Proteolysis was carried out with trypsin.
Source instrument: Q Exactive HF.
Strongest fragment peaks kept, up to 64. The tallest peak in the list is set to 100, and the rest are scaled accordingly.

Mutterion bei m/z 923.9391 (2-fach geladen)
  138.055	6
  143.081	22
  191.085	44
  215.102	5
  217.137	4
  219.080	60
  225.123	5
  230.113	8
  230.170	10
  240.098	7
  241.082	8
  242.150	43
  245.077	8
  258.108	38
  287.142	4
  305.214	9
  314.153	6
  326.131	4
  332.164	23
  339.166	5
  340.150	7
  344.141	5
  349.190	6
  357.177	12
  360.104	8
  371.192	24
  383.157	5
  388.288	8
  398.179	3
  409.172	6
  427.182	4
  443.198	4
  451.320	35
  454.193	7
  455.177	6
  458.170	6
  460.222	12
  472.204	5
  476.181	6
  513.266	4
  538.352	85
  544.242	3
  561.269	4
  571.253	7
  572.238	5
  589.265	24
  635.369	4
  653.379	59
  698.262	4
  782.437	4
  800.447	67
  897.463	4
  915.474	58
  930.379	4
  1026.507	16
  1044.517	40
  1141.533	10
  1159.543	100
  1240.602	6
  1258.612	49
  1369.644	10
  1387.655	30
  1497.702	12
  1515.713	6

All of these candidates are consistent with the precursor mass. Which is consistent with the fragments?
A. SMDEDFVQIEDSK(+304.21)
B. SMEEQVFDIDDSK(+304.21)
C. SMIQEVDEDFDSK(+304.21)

Option: C; peptide: SMIQEVDEDFDSK(+304.21). In terms of matched b and y ions, the counts are 5 for A, 4 for B and 14 for C.

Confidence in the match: confident
What each peak is: y1+ 451.32; y2+ 538.35; y3+ 653.38; y4+ 800.45; y5+ 915.47; y6+ 1044.52; y7+ 1159.54; y8+ 1258.61; y9+ 1387.66; y10+ 1515.71; b2+ 219.08; b3+ 332.16; b4+ 460.22; b5+ 589.27; y3-H2O+ 635.37; y4-H2O+ 782.44; y5-H2O+ 897.46; y6-H2O+ 1026.51; y7-H2O+ 1141.53; y8-H2O+ 1240.60; y9-H2O+ 1369.64; y10-H2O+ 1497.70; b3-H2O+ 314.15; b4-NH3+ 443.20; b5-H2O+ 571.25; b5-NH3+ 572.24; a2+ 191.09; a5+ 561.27; internal VD 215.10; internal QE-CO 230.11; internal QE-H2O 240.10; internal IQ 242.15; internal DE 245.08; internal QE 258.11; internal QEV-H2O 339.17; internal QEV 357.18; internal DED 360.10; internal IQE 371.19; internal QEVD 472.20; tag ion 305.21